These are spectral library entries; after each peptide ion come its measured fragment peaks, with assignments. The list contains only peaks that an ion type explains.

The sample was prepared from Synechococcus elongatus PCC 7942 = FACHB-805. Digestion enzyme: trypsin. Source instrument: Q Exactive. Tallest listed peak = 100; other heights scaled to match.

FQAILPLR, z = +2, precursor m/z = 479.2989
  mass=120.0809 intensity=100 annotation=immonium F
  mass=682.4601 intensity=41 annotation=y6
  mass=175.1188 intensity=16 annotation=y1
  mass=276.1341 intensity=16 annotation=b2
  mass=385.2553 intensity=15 annotation=y3
  mass=368.2289 intensity=13 annotation=y3-NH3
  mass=611.4233 intensity=12 annotation=y5
  mass=498.3395 intensity=11 annotation=y4
  mass=259.1075 intensity=8 annotation=b2-NH3
  mass=793.4922 intensity=7 annotation=y7-NH3
  mass=347.1708 intensity=6 annotation=b3
  mass=185.1285 intensity=6 annotation=int AI
  mass=157.1335 intensity=5 annotation=int AI-CO
  mass=183.1491 intensity=5 annotation=int LP-CO
  mass=211.1440 intensity=5 annotation=int LP
  mass=271.1759 intensity=3 annotation=y2-NH3
  mass=810.5198 intensity=3 annotation=y7
  mass=481.3131 intensity=2 annotation=y4-NH3
  mass=200.1028 intensity=2 annotation=int QA
  mass=248.1394 intensity=2 annotation=a2
  mass=101.0713 intensity=2 annotation=immonium Q
  mass=158.0925 intensity=2 annotation=y1-NH3
Probability: 99%

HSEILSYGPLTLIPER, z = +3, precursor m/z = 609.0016
  mass=136.0756 intensity=100 annotation=immonium Y
  mass=728.4288 intensity=76 annotation=y6
  mass=401.2141 intensity=61 annotation=y3
  mass=514.2985 intensity=53 annotation=y4
  mass=175.1188 intensity=51 annotation=y1
  mass=110.0716 intensity=51 annotation=immonium H
  mass=627.3818 intensity=44 annotation=y5
  mass=183.1492 intensity=41 annotation=int PL-CO
  mass=887.4251 intensity=35 annotation=b8
  mass=384.1875 intensity=30 annotation=y3-NH3
  mass=649.3305 intensity=27 annotation=b6-H2O
  mass=467.2246 intensity=27 annotation=b4
  mass=225.0981 intensity=25 annotation=b2
  mass=841.5118 intensity=22 annotation=y7
  mass=354.1402 intensity=20 annotation=b3
  mass=667.3401 intensity=20 annotation=b6
  mass=155.0814 intensity=19 annotation=int GP
  mass=127.0867 intensity=17 annotation=int GP-CO
  mass=938.5659 intensity=17 annotation=y8
  mass=580.3074 intensity=17 annotation=b5
  mass=215.1388 intensity=16 annotation=int LT
  mass=201.1232 intensity=16 annotation=int LS
  mass=294.1812 intensity=16 annotation=int PLT-H2O
  mass=211.1440 intensity=16 annotation=int PL
  mass=187.1440 intensity=15 annotation=int LT-CO
  mass=227.1022 intensity=13 annotation=int PE
  mass=312.1913 intensity=12 annotation=int PLT
  mass=812.3923 intensity=12 annotation=b7-H2O
  mass=102.0553 intensity=9 annotation=immonium E
  mass=869.4130 intensity=9 annotation=b8-H2O
  mass=439.2289 intensity=8 annotation=a4
  mass=330.1656 intensity=7 annotation=int SEI
  mass=199.1075 intensity=6 annotation=int PE-CO
  mass=995.5823 intensity=6 annotation=y9
  mass=287.1342 intensity=6 annotation=y2-NH3
  mass=158.0922 intensity=6 annotation=y1-NH3
  mass=336.1289 intensity=5 annotation=b3-H2O
Probability: 99%

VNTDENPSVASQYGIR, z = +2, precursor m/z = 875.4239
  mass=1077.5677 intensity=100 annotation=y10
  mass=794.4147 intensity=37 annotation=y7
  mass=214.1186 intensity=26 annotation=b2
  mass=1191.6106 intensity=23 annotation=y11
  mass=723.3783 intensity=14 annotation=y6
  mass=216.0978 intensity=14 annotation=int NT
  mass=175.1189 intensity=13 annotation=y1
  mass=980.5154 intensity=13 annotation=y9
  mass=893.4825 intensity=11 annotation=y8
  mass=460.1669 intensity=11 annotation=int NTDE
  mass=217.0818 intensity=9 annotation=int TD
  mass=345.2244 intensity=9 annotation=y3
  mass=1320.6548 intensity=9 annotation=y12
  mass=169.0972 intensity=8 annotation=int SV-H2O
  mass=197.0921 intensity=8 annotation=b2-NH3
  mass=1435.6829 intensity=7 annotation=y13
  mass=508.2879 intensity=7 annotation=y4
  mass=331.1244 intensity=6 annotation=int NTD
  mass=346.1238 intensity=6 annotation=int TDE
  mass=359.1195 intensity=5 annotation=int DEN
  mass=244.0928 intensity=5 annotation=int EN
  mass=315.1661 intensity=5 annotation=b3
  mass=199.0714 intensity=5 annotation=int TD-H2O
  mass=245.0766 intensity=5 annotation=int DE
  mass=1536.7278 intensity=5 annotation=y14
  mass=430.1930 intensity=5 annotation=b4
  mass=1059.5602 intensity=5 annotation=y10-H2O
  mass=636.3472 intensity=4 annotation=y5
  mass=1060.5459 intensity=4 annotation=y10-NH3
  mass=656.2506 intensity=4 annotation=b6-NH3
  mass=559.2350 intensity=4 annotation=b5
  mass=313.1144 intensity=3 annotation=int NTD-H2O
  mass=185.0922 intensity=3 annotation=int PS
  mass=539.2872 intensity=3 annotation=y10²⁺
  mass=673.2780 intensity=3 annotation=b6
  mass=298.1392 intensity=3 annotation=b3-NH3
  mass=412.1820 intensity=3 annotation=b4-H2O
  mass=491.2614 intensity=3 annotation=y4-NH3
  mass=167.0815 intensity=3 annotation=int PS-H2O
  mass=198.0871 intensity=3 annotation=int NT-H2O
  mass=188.1029 intensity=3 annotation=int NT-CO
  mass=328.1134 intensity=3 annotation=int TDE-H2O
  mass=186.1236 intensity=3 annotation=a2
  mass=541.2260 intensity=3 annotation=b5-H2O
  mass=189.0873 intensity=3 annotation=int TD-CO
  mass=297.1563 intensity=2 annotation=b3-H2O
  mass=158.0927 intensity=2 annotation=y1-NH3
  mass=1174.5914 intensity=2 annotation=y11-NH3
  mass=226.0825 intensity=2 annotation=int EN-H2O
  mass=187.1078 intensity=2 annotation=int SV
Probability: 99%

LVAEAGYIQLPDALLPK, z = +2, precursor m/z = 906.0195
  mass=185.1648 intensity=100 annotation=a2
  mass=213.1596 intensity=87 annotation=b2
  mass=244.1655 intensity=76 annotation=y2
  mass=753.4492 intensity=55 annotation=y7
  mass=510.2922 intensity=55 annotation=int PDALL
  mass=397.2079 intensity=54 annotation=int LPDA
  mass=136.0756 intensity=42 annotation=immonium Y
  mass=284.1237 intensity=39 annotation=int PDA
  mass=284.1964 intensity=38 annotation=b3
  mass=272.1238 intensity=37 annotation=int AEA
  mass=147.1127 intensity=21 annotation=y1
  mass=357.2495 intensity=21 annotation=y3
  mass=405.2132 intensity=20 annotation=int YIQ
  mass=292.1291 intensity=20 annotation=int AGY
  mass=300.1551 intensity=18 annotation=int VAE
  mass=541.3707 intensity=17 annotation=y5
  mass=226.1546 intensity=17 annotation=y2-H2O
  mass=129.1023 intensity=17 annotation=y1-H2O
  mass=1107.6769 intensity=16 annotation=y10
  mass=866.5335 intensity=15 annotation=y8
  mass=101.0712 intensity=15 annotation=immonium Q
  mass=1327.7634 intensity=13 annotation=y12
  mass=994.5911 intensity=13 annotation=y9
  mass=371.1921 intensity=12 annotation=int VAEA
  mass=421.1714 intensity=11 annotation=int EAGY
  mass=977.5679 intensity=11 annotation=y9-NH3
  mass=413.2381 intensity=11 annotation=b4
  mass=258.1082 intensity=10 annotation=int EAG
  mass=334.1756 intensity=10 annotation=int GYI
  mass=1270.7378 intensity=9 annotation=y11
  mass=462.2334 intensity=9 annotation=int GYIQ
  mass=355.2336 intensity=9 annotation=int IQL
  mass=470.3328 intensity=8 annotation=y4
  mass=329.1453 intensity=8 annotation=int AEAG
  mass=298.2122 intensity=8 annotation=int ALL
Probability: 99%

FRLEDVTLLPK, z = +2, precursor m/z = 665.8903
  mass=244.1654 intensity=100 annotation=y2
  mass=974.5301 intensity=40 annotation=b8
  mass=1059.6187 intensity=34 annotation=a9
  mass=147.1127 intensity=34 annotation=y1
  mass=129.1023 intensity=32 annotation=y1-H2O
  mass=1087.6128 intensity=31 annotation=b9
  mass=861.4456 intensity=24 annotation=b7
  mass=226.1548 intensity=23 annotation=y2-H2O
  mass=946.5341 intensity=22 annotation=a8
  mass=661.3299 intensity=21 annotation=b5
  mass=843.4365 intensity=13 annotation=b7-H2O
  mass=120.0809 intensity=11 annotation=immonium F
  mass=130.0863 intensity=11 annotation=y1-NH3
  mass=287.1500 intensity=8 annotation=b2-NH3
  mass=760.3999 intensity=7 annotation=b6
  mass=101.1077 intensity=7 annotation=immonium K
  mass=431.2272 intensity=6 annotation=b7²⁺
  mass=357.2488 intensity=6 annotation=y3
  mass=199.1805 intensity=5 annotation=int LL-CO
  mass=227.1749 intensity=5 annotation=int LL
  mass=183.1488 intensity=5 annotation=int LP-CO
  mass=211.1441 intensity=4 annotation=int LP
  mass=187.1440 intensity=4 annotation=int TL-CO
  mass=215.1393 intensity=4 annotation=int TL
  mass=422.2213 intensity=4 annotation=b7-H2O²⁺
  mass=304.1760 intensity=4 annotation=b2
  mass=546.3024 intensity=3 annotation=b4
  mass=227.1390 intensity=3 annotation=y2-NH3
  mass=201.1232 intensity=2 annotation=int VT
  mass=183.1127 intensity=2 annotation=int VT-H2O
  mass=197.1284 intensity=2 annotation=int TL-H2O
  mass=833.4472 intensity=2 annotation=a7
  mass=644.3033 intensity=2 annotation=b5-NH3
Probability: 99%